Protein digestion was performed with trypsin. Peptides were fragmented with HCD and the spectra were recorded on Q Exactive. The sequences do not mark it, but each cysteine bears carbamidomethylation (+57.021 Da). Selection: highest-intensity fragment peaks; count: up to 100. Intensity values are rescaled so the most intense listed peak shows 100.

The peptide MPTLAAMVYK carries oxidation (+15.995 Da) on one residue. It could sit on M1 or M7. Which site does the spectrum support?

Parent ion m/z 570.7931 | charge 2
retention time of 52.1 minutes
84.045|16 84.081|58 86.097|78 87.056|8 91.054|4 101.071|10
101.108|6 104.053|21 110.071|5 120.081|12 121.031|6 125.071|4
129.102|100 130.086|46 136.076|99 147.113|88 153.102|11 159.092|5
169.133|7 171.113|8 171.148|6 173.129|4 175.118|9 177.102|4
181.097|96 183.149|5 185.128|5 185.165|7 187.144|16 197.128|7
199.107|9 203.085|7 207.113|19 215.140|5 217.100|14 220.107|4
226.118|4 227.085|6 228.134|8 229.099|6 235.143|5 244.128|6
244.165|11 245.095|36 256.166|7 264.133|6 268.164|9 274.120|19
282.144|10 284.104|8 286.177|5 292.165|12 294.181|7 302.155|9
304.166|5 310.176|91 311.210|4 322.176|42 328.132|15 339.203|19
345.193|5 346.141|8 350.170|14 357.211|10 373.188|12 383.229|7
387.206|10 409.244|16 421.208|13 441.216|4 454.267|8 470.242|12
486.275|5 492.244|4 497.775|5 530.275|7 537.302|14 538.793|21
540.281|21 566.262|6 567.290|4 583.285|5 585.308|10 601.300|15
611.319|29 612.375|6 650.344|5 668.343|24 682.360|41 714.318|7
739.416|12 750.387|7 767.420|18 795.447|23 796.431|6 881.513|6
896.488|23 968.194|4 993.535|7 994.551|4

The modification resides on M1; written in full, M[Oxidation]PTLAAMVYK. Localization to M1 is in line with b2 at 245.095, y5 at 611.319 and y6 at 682.360; localization to M7 is not.

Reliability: secure
Ion assignments: 84.081 immonium K-NH3; 86.097 immonium L/I; 101.108 immonium K; 104.053 immonium M; 129.102 y1-H2O; 130.086 y1-NH3; 136.076 immonium Y; 147.113 y1; 171.113 int(PT-CO); 181.097 b2-CH4SO; 185.128 int(LA); 187.144 int(TL-CO); 197.128 int(TL-H2O); 199.107 int(PT); 203.085 int(AM); 215.140 int(TL); 217.100 a2; 227.085 b2-H2O; 245.095 b2; 256.166 int(LAA); 268.164 int(TLA-H2O); 274.120 int(AAM); 282.144 b3-CH4SO; 286.177 int(TLA); 292.165 y2-H2O; 302.155 int(AMV); 310.176 y2; 328.132 b3-H2O; 346.141 b3; 357.211 int(TLAA); 373.188 int(AAMV); 383.229 int(PTLA); 387.206 int(LAAM); 409.244 y3; 441.216 b4-H2O; 454.267 int(PTLAA); 537.302 b6-CH4SO; 538.793 prec-CH4SO 2+; 540.281 y4; 583.285 b6-H2O; 585.308 int(PTLAAM); 601.300 b6; 611.319 y5; 668.343 b7-CH4SO; 682.360 y6; 795.447 y7; 896.488 y8; 993.535 y9